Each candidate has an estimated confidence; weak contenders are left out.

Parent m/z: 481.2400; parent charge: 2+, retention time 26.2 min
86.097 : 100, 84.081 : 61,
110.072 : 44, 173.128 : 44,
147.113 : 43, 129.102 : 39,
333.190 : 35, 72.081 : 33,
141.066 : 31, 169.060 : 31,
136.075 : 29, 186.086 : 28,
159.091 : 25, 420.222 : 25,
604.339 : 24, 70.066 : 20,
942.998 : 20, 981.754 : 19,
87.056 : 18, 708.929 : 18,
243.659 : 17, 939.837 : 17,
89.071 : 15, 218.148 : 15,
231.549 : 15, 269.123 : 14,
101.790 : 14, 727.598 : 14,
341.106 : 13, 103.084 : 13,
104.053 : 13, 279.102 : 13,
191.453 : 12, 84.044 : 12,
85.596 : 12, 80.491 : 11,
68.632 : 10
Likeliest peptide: ANGDALSWK (99%)
Molecular formula: C42H64N12O14; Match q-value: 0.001; Residues whose order the peaks leave open: A1-N2, G3-D4, A5-L6
Assigned peaks:
| m/z | ion |
|---|---|
| 84.081 | immonium K-17 |
| 86.097 | immonium L/I |
| 87.056 | immonium N |
| 129.102 | y1-18 |
| 147.113 | y1 |
| 159.091 | immonium W |
| 169.060 | b2-17 |
| 186.086 | b2 |
| 333.190 | y2 |
| 341.106 | b4-17 |
| 420.222 | y3 |
| 604.339 | y5 |

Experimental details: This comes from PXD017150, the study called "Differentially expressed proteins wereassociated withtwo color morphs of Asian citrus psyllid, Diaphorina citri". The sample derives from Diaphorina citri. Proteins were proteolysed with trypsin. The instrument in this experiment was Q Exactive.